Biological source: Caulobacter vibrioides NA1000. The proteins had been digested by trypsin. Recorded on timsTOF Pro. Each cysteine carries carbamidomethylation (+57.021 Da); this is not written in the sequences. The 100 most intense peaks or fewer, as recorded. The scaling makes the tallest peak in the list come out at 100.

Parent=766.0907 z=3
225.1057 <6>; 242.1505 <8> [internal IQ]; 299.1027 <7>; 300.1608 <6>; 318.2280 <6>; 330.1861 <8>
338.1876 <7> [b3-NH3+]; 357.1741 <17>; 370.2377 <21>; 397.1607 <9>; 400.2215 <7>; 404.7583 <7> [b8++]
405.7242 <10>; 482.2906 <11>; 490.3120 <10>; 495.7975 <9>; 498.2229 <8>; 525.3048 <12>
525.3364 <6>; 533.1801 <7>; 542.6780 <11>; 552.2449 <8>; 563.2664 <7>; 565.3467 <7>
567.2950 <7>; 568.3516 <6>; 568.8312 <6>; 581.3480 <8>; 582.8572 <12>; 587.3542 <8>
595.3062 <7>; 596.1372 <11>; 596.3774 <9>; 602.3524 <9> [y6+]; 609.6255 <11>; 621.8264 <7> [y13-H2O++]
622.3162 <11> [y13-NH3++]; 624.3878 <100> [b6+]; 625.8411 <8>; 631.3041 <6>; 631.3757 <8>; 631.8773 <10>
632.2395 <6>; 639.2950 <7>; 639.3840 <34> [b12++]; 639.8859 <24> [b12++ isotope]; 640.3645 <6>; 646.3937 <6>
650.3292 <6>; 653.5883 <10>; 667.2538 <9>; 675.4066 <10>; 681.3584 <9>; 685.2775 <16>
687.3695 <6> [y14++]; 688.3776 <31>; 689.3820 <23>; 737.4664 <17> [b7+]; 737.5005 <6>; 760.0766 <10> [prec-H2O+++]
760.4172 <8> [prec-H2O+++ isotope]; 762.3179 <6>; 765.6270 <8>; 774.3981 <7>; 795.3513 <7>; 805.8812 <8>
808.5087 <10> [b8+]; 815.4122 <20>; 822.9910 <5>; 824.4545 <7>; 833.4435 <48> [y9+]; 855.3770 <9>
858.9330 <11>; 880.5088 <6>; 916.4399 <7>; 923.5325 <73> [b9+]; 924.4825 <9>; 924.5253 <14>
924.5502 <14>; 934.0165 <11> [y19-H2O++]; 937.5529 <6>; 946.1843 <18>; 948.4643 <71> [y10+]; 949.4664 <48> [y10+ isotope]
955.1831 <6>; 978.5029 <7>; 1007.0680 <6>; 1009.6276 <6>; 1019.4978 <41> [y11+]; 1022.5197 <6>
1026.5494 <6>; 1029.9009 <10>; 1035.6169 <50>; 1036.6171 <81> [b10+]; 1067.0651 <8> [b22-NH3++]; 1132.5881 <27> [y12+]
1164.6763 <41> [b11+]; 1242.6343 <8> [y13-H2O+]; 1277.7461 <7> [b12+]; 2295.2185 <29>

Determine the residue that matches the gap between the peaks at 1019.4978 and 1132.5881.
The spacing of 113.0903 matches leucine or isoleucine (L/I), whose residue mass is 113.0841.

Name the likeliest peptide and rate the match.
RTPGLVLADIQLADGSSGIDAVK
Posterior probability: 0.99

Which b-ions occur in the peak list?
b6, b7, b8, b9, b10, b11 and b12.

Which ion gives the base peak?
m/z 624.3878 corresponds to b6+, i.e. the first 6 residues (RTPGLV), charge 1+.

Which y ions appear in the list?
y6, y9, y10, y11, y12 and y14.

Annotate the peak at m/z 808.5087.
At m/z 808.5087: b8+, corresponding to the first 8 residues (RTPGLVLA), charge 1+.